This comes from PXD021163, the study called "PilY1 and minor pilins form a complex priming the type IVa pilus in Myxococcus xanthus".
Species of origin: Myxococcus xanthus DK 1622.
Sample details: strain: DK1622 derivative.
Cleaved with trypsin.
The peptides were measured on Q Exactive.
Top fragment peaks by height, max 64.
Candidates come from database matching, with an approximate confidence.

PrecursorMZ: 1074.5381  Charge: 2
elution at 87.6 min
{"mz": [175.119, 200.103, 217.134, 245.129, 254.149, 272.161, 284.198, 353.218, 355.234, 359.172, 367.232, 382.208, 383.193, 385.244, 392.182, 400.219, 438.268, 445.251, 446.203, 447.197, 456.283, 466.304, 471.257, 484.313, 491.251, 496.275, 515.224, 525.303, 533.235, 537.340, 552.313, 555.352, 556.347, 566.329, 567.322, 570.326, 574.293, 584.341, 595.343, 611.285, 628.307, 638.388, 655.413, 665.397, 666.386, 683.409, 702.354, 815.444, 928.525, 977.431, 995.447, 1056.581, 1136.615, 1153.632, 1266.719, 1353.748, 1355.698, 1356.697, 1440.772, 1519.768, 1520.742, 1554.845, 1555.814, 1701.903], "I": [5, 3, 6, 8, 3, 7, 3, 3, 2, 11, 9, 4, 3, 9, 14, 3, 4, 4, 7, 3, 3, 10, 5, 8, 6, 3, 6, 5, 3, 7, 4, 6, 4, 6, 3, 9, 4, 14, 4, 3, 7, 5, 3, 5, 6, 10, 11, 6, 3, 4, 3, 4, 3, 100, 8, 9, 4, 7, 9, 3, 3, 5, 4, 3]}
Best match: ADYPFNSSIPQLIQEQAAR 0.99
Monoisotopic mass: 2147.0647 Da | Mass error: -1.4 ppm | Intensity explained: 49% | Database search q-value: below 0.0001 | Protein match: Non-ribosomal peptide synthase (MXAN_4595, Q1D3L0) | Species: Myxococcus xanthus | Observed mass: 2147.062 Da | Order not fixed by the main ion series: A1-P4, Q16-A18
Peak assignments:
y1: 175.119
int QA: 200.103
int PF-CO: 217.134
int PF: 245.129
int QLI: 355.234
int PFN: 359.172
y4: 445.251
int PFNS: 446.203
int PFNSS: 533.235
y5: 574.293
y6: 702.354
y7: 815.444
y8: 928.525
b9-H2O: 977.431
b9: 995.447
y9: 1056.581
y10-NH3: 1136.615
y10: 1153.632
y11: 1266.719
y12: 1353.748
y13: 1440.772
y14: 1554.845
y15: 1701.903